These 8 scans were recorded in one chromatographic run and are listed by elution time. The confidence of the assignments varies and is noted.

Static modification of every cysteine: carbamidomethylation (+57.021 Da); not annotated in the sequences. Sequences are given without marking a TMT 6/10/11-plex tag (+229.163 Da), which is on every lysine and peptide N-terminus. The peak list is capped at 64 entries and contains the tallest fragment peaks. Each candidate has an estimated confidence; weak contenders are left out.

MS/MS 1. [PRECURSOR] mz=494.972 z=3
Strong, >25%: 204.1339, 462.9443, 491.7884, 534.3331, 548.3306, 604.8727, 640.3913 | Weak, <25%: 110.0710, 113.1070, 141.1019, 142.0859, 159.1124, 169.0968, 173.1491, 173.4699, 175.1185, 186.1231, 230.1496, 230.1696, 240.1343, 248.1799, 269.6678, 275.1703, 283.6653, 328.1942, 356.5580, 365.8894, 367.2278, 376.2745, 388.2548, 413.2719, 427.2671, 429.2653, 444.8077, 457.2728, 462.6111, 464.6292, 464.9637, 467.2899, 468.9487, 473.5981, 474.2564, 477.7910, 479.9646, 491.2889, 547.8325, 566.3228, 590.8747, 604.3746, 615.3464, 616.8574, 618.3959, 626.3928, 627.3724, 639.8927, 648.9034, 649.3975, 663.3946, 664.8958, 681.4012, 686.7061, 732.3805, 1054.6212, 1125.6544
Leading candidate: no reliable match

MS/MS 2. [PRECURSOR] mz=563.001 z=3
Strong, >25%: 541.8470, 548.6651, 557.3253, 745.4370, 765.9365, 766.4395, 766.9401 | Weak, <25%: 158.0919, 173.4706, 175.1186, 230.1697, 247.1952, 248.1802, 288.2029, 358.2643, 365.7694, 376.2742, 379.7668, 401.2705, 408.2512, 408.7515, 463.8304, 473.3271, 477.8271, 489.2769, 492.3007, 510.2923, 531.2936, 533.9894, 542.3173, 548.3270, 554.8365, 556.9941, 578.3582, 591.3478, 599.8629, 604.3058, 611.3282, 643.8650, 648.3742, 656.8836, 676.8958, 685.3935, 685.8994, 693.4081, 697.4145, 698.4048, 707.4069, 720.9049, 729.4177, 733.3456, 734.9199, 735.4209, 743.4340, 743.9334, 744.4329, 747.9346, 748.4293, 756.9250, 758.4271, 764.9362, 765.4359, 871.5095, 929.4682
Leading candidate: unidentified

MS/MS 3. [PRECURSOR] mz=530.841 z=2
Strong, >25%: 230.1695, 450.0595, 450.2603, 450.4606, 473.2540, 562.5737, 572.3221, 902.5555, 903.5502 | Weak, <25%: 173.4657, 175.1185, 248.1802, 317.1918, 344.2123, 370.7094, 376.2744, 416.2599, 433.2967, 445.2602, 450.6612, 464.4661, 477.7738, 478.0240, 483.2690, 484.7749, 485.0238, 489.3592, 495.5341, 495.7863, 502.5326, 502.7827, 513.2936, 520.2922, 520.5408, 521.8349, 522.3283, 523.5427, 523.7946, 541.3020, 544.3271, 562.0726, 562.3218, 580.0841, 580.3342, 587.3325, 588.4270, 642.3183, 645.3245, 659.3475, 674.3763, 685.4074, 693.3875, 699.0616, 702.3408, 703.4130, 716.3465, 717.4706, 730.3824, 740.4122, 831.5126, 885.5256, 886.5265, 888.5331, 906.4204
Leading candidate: no confident match

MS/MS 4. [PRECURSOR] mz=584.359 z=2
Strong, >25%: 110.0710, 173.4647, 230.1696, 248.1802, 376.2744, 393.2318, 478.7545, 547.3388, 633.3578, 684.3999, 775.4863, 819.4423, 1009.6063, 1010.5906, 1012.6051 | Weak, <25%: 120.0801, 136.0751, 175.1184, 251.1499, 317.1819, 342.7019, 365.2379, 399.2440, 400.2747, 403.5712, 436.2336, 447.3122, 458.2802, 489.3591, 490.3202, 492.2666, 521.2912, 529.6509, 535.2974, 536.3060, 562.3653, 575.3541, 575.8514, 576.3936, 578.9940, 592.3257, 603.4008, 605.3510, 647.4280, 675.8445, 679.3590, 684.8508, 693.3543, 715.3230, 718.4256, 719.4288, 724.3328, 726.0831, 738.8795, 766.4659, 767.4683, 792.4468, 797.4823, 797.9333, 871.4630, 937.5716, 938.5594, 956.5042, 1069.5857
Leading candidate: GAYASIK
Probability correct: 0.45
Other contenders: something unlisted, probability 0.55
Peak assignments:
* 230.1696 = cleaved tag
* 376.2744 = y1
* 647.4280 = y4
* 521.2912 = b3
* 679.3590 = b5
* 576.3936 = y3
* 592.3257 = b4
* 575.8514 = precursor-NH3^2+
* 792.4468 = b6
* 489.3591 = y2
* 575.3541 = precursor-H2O^2+
* 136.0751 = imm(Y)

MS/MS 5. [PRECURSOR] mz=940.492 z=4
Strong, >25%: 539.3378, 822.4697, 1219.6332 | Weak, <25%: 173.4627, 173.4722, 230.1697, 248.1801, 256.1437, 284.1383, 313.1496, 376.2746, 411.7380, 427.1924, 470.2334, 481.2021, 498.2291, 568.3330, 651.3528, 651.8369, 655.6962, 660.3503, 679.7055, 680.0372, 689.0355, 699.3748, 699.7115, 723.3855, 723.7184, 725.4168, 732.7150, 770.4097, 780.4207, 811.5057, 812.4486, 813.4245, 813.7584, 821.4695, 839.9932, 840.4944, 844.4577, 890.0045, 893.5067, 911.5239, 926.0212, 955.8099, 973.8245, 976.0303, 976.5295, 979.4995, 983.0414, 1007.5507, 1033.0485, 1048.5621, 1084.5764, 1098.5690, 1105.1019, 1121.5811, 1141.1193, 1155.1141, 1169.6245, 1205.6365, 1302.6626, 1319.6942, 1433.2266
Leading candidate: unknown

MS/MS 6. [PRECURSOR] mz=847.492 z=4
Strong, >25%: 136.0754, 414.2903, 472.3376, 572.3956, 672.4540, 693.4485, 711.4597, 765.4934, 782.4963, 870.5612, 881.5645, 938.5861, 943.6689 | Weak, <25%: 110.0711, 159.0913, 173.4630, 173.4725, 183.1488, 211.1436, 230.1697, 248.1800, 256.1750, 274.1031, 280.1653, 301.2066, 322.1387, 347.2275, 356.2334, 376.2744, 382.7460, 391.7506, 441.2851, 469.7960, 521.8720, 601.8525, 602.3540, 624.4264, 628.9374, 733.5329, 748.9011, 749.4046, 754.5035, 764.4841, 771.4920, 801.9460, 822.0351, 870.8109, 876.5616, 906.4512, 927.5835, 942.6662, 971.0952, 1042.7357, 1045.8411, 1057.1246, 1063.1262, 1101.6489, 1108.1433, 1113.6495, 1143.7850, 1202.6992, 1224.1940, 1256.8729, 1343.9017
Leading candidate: no reliable match

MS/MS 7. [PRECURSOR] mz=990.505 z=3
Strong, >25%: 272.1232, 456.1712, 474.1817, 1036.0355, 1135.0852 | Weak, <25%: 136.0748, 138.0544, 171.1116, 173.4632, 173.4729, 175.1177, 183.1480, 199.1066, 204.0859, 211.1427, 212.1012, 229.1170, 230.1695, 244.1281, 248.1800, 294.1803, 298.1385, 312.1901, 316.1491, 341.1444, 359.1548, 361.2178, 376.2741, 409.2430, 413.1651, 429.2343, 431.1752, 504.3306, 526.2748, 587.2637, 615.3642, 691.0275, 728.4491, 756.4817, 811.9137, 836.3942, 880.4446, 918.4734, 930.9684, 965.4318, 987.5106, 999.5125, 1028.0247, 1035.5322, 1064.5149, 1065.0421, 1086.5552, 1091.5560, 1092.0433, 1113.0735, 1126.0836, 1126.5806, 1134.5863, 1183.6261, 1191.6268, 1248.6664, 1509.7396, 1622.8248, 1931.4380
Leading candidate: none found

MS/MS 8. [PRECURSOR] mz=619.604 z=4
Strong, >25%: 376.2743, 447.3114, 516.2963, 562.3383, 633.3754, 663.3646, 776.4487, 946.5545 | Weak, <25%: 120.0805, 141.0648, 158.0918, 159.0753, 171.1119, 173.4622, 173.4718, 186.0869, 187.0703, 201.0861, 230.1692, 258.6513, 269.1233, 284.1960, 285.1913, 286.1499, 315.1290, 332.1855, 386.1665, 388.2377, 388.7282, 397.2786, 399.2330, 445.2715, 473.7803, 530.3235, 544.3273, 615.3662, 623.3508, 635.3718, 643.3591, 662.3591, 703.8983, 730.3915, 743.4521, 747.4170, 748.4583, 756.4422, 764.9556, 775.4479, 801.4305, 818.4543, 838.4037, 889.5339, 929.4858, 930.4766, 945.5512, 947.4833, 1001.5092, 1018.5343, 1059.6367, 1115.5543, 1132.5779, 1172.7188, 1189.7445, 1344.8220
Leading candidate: not identified

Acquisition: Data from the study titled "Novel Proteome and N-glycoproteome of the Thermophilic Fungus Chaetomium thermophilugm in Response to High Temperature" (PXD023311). Species of origin: Thermochaetoides thermophila. Experimental condition: strain: CGMCC 3.17990; material: mycelium; medium: CCM medium; time: 3 days growth; temperature: 30, 50 and 55 °C mixed in one TMT set; fraction: 16. The protease here was trypsin. Note that the data were acquired on Q Exactive Plus with HCD fragmentation.